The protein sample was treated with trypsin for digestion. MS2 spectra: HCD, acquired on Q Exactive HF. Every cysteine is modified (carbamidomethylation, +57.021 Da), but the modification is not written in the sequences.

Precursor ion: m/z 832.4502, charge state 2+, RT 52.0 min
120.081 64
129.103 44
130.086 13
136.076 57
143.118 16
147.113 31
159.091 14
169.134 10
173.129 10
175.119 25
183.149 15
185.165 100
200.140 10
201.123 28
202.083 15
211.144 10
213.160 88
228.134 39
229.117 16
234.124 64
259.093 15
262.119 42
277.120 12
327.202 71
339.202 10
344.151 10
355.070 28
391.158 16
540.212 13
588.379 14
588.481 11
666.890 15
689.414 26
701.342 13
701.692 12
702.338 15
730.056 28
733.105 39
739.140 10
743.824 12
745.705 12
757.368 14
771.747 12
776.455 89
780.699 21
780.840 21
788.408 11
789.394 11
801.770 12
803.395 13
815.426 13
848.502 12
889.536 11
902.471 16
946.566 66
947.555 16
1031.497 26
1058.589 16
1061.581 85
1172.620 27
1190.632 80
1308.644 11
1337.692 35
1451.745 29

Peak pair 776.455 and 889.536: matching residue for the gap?
Peak-to-peak difference 113.081; matches leucine or isoleucine (L/I), residue mass 113.084.

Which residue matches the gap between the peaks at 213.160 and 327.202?
A gap of 114.042 fits asparagine (N), residue mass 114.043.

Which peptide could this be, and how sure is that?
* VLNFEDGLSTTNIIK, probability 99%

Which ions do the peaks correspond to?
m/z 120.081: imm(F)
m/z 129.103: y1-18
m/z 130.086: y1-17
m/z 147.113: y1
m/z 173.129: LS-28 internal
m/z 185.165: a2
m/z 200.140: LN-28 internal
m/z 201.123: LS internal
m/z 213.160: b2
m/z 228.134: LN internal
m/z 234.124: NF-28 internal
m/z 262.119: NF internal
m/z 277.120: FE internal
m/z 327.202: b3
m/z 588.379: y5
m/z 689.414: y6
m/z 776.455: y7
m/z 889.536: y8
m/z 946.566: y9
m/z 1061.581: y10
m/z 1172.620: y11-18
m/z 1190.632: y11
m/z 1337.692: y12
m/z 1451.745: y13

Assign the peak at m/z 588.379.
What appears at m/z 588.379 is y5, namely the last 5 residues (TNIIK), charge 1+.